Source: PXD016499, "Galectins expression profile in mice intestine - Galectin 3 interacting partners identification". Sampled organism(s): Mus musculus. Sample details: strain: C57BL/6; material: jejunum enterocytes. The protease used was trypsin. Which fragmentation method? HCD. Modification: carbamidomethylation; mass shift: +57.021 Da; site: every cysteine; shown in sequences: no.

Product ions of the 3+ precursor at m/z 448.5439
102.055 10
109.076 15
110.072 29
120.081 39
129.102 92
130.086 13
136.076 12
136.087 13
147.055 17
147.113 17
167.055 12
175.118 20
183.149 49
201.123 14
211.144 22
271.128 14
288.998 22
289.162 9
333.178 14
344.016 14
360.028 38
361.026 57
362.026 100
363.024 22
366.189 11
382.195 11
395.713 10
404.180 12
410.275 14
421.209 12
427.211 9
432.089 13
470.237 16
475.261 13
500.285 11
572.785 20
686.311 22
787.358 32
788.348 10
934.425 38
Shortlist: unknown
Measured neutral mass: 1342.610 Da